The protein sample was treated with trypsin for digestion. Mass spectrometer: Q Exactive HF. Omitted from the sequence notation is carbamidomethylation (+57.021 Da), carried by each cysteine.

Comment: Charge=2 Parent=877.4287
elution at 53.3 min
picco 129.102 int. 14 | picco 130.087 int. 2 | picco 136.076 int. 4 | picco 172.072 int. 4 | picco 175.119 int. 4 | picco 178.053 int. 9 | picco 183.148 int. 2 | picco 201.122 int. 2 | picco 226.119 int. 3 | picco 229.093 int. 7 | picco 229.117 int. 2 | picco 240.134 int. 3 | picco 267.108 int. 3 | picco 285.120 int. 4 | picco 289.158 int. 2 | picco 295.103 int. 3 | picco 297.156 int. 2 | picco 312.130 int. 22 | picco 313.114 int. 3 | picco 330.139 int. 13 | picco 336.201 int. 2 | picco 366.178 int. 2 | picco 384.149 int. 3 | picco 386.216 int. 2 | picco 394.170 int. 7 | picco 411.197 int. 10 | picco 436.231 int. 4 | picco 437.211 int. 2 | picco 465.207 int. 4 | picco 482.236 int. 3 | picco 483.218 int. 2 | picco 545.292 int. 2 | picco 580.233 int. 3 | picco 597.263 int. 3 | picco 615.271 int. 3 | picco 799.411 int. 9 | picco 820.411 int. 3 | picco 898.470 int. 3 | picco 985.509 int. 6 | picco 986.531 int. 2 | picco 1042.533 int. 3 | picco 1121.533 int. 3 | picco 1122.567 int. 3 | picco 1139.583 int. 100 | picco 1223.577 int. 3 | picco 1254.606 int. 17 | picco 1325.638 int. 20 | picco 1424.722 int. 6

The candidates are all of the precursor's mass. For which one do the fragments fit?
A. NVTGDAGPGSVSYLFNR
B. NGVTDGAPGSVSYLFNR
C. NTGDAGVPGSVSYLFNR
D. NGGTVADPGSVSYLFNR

D, peptide NGGTVADPGSVSYLFNR. Matched b and y ions: 10 for A, 11 for B, 10 for C and 16 for D.

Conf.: 99%
Identified fragments:
ion	m/z
y1	175.12
y2	289.16
y3	436.23
y6	799.41
y7	898.47
y8	985.51
y9	1042.53
y10	1139.58
y11	1254.61
y12	1325.64
y13	1424.72
y16 2+	820.41
b2	172.07
b3	229.09
b4	330.14
b7	615.27
y10-NH3	1122.57
b4-H2O	312.13
b4-NH3	313.11
b5-H2O	411.20
b6-H2O	482.24
b6-NH3	483.22
b7-H2O	597.26
int(TV)	201.12
Y immonium	136.08